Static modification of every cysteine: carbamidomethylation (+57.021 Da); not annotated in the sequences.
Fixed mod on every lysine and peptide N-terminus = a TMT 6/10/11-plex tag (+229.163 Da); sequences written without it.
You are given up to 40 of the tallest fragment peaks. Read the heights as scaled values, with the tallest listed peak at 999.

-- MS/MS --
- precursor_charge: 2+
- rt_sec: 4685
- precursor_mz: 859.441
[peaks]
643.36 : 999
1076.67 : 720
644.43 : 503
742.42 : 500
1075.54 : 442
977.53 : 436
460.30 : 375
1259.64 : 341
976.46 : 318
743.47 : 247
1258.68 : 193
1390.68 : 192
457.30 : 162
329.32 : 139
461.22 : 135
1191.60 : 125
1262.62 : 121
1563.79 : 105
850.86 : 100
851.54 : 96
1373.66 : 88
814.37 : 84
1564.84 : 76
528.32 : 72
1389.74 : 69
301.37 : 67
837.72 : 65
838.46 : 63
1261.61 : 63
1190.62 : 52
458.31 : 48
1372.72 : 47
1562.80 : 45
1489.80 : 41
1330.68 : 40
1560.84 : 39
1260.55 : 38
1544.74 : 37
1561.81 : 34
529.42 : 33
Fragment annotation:
a1 301.37
b1 329.32
b2 457.30
b2 iso1 458.31
y4 460.30
y4 iso1 461.22
b3 528.32
b3 iso1 529.42
b4 643.36
b4 iso1 644.43
b5 742.42
b5 iso1 743.47
y9 976.46
y10 1075.54
y11 1190.62
b10 1258.68
y12 1261.61
y13-NH3 1372.72
y13 1389.74
Hits:
1) VQADVPCSGDATLR - very likely, 90%
Mods: only the fixed ones | Monoisotopic mass: 1716.8668 Da | Share of listed intensity explained: 61% | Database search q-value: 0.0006 | Protein: protein-tyrosine-phosphatase (PAPYR_3246, A0ABQ8UN49) | Protein's organism: Paratrimastix pyriformis | Precursor neutral mass: 1716.867 Da | Order taken from the database: P6-D10, A11-R14

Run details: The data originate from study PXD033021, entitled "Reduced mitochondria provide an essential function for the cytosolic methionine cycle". The sample was prepared from Paratrimastix pyriformis. Sample details: material: cells; tmt channels: differential centrifugation subcellular fractions (LOPIT). The protein sample was treated with trypsin for digestion. The fragmentation method was CID, and the measurements were made on Orbitrap Fusion. Fragments were measured at unit resolution, so match them within 0.5 m/z.